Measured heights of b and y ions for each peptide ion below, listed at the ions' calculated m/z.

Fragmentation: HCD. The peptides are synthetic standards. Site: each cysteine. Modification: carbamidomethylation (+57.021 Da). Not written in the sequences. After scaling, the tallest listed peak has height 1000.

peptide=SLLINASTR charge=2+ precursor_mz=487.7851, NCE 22
175.119	17 = y1,
201.123	788 = b2,
274.643	6 = y5²⁺,
276.167	26 = y2,
314.207	692 = b3,
331.185	37 = y6²⁺,
363.199	133 = y3,
387.727	472 = y7²⁺,
427.292	141 = b4,
434.236	167 = y4,
444.269	37 = y8²⁺,
541.334	20 = b5,
548.279	1000 = y5,
612.372	20 = b6,
661.363	834 = y6,
774.447	756 = y7,
800.451	1 = b8

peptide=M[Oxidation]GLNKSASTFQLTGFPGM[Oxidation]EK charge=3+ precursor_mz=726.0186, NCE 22
147.113	32 = y1,
205.064	20 = b2,
318.148	46 = b3,
432.191	24 = b4,
441.705	35 = y8²⁺,
480.212	27 = y4,
498.247	50 = y9²⁺,
527.255	46 = b10²⁺,
560.286	24 = b5,
562.276	57 = y10²⁺,
577.265	480 = y5,
591.285	495 = b11²⁺,
635.810	20 = y11²⁺,
647.827	238 = b12²⁺,
686.334	27 = y12²⁺,
698.350	233 = b13²⁺,
718.355	119 = b7,
724.333	181 = y6,
726.861	1000 = b14²⁺,
781.355	508 = y7,
800.395	54 = b15²⁺,
805.387	23 = b8,
882.403	517 = y8,
906.435	70 = b9,
995.487	181 = y9,
1053.503	63 = b10,
1123.545	46 = y10,
1181.562	56 = b11

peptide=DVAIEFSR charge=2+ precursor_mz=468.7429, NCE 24
175.119	16 = y1,
215.103	581 = b2,
262.151	28 = y2,
269.635	3 = y4²⁺,
286.140	385 = b3,
326.177	32 = y5²⁺,
361.695	42 = y6²⁺,
399.224	40 = b4,
409.219	142 = y3,
411.229	7 = y7²⁺,
528.266	9 = b5,
538.262	563 = y4,
651.346	377 = y5,
675.335	1 = b6,
722.383	1000 = y6

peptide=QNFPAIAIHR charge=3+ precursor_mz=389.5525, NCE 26
156.593	27 = y2²⁺,
175.119	107 = y1,
213.135	52 = y3²⁺,
243.109	62 = b2,
248.653	160 = y4²⁺,
305.195	99 = y5²⁺,
312.178	256 = y2,
340.714	168 = y6²⁺,
389.240	1000 = y7²⁺,
390.177	95 = b3,
425.262	374 = y3,
462.774	153 = y8²⁺,
487.230	28 = b4,
496.299	948 = y4,
519.796	6 = y9²⁺,
558.267	135 = b5,
609.383	299 = y5,
671.351	28 = b6,
680.420	166 = y6,
742.388	13 = b7,
777.473	73 = y7

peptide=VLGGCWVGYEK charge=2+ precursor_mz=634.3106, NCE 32
147.113	54 = y1,
213.160	231 = b2,
270.181	34 = b3,
276.155	62 = y2,
327.203	8 = b4,
439.219	75 = y3,
471.213	31 = y7²⁺,
496.240	448 = y4,
499.724	7 = y8²⁺,
528.234	5 = y9²⁺,
584.776	49 = y10²⁺,
595.309	196 = y5,
673.313	23 = b6,
772.381	3 = b7,
781.388	158 = y6,
941.419	62 = y7,
998.440	114 = y8,
1055.462	1000 = y9,
1168.546	116 = y10

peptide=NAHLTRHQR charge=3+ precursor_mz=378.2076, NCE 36
175.119	1000 = y1,
303.178	50 = y2,
349.196	106 = y5²⁺,
405.738	408 = y6²⁺,
440.236	182 = y3,
474.268	191 = y7²⁺,
509.786	51 = y8²⁺

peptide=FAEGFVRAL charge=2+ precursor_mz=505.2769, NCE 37
132.102	20 = y1,
203.139	25 = y2,
219.113	426 = b2,
303.192	11 = y5²⁺,
348.155	18 = b3,
359.240	231 = y3,
458.309	276 = y4,
605.377	176 = y5,
662.398	996 = y6,
791.441	1000 = y7,
807.415	6 = b7,
862.478	546 = y8

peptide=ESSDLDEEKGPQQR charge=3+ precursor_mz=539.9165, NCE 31
175.119	107 = y1,
217.082	73 = b2,
357.206	49 = y6²⁺,
421.728	130 = y7²⁺,
486.249	207 = y8²⁺,
528.289	89 = y4,
543.762	1000 = y9²⁺,
585.310	364 = y5,
600.304	491 = y10²⁺,
657.818	292 = y11²⁺,
701.334	407 = y12²⁺,
713.405	57 = y6,
744.850	164 = y13²⁺,
842.448	60 = y7

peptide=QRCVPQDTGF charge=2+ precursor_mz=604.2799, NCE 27
166.086	398 = y1,
223.108	259 = y2,
324.155	123 = y3,
439.182	73 = y4,
442.706	119 = b7²⁺,
445.198	88 = b3,
493.230	173 = b8²⁺,
521.740	161 = b9²⁺,
544.266	1000 = b4,
567.241	66 = y5,
664.294	613 = y6,
769.377	260 = b6,
884.404	373 = b7,
985.452	135 = b8,
1042.474	125 = b9

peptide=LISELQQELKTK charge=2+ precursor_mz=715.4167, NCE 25
147.113	79 = y1,
227.175	287 = b2,
248.160	206 = y2,
314.207	72 = b3,
376.255	147 = y3,
443.250	140 = b4,
489.340	107 = y4,
494.295	38 = y8²⁺,
556.334	53 = b5,
558.817	73 = y9²⁺,
602.333	1000 = y10²⁺,
618.382	59 = y5,
642.364	19 = b11²⁺,
658.875	213 = y11²⁺,
684.393	39 = b6,
746.441	152 = y6,
812.451	27 = b7,
874.499	233 = y7,
941.494	73 = b8,
987.583	168 = y8,
1054.578	69 = b9,
1116.626	84 = y9,
1182.673	40 = b10,
1203.658	725 = y10,
1283.721	74 = b11

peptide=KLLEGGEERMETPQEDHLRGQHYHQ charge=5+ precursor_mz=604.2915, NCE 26
147.076	1000 = y1,
242.186	181 = b2,
284.135	85 = y2,
355.270	75 = b3,
392.532	186 = y9³⁺,
430.874	167 = y10³⁺,
519.765	88 = y8²⁺,
548.926	331 = y13³⁺,
572.295	126 = b10²⁺,
588.294	277 = y9²⁺,
636.816	322 = b11²⁺,
645.808	259 = y10²⁺,
687.340	883 = b12²⁺,
710.329	496 = y11²⁺,
799.896	112 = b14²⁺,
822.885	254 = y13²⁺,
845.379	685 = y21³⁺,
888.393	633 = y22³⁺

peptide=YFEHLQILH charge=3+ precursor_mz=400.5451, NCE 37
156.077	1000 = y1,
269.161	211 = y2,
311.139	8 = b2,
380.727	74 = y6²⁺,
382.245	56 = y3,
445.248	8 = y7²⁺,
510.303	30 = y4,
518.782	10 = y8²⁺,
623.388	76 = y5,
760.446	18 = y6

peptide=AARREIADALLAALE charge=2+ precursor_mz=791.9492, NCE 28
148.060	60 = y1,
261.145	144 = y2,
332.182	35 = y3,
403.219	41 = y4,
442.241	760 = b8²⁺,
455.284	48 = b4,
477.759	48 = b9²⁺,
516.303	48 = y5,
534.301	182 = b10²⁺,
584.326	36 = b5,
590.844	398 = b11²⁺,
626.362	537 = b12²⁺,
661.881	1000 = b13²⁺,
697.410	21 = b6,
700.424	191 = y7,
718.423	969 = b14²⁺,
720.912	25 = y13²⁺,
756.431	23 = y14²⁺,
768.448	47 = b7,
883.474	581 = b8,
954.512	26 = b9,
1067.596	26 = b10,
1322.754	28 = b13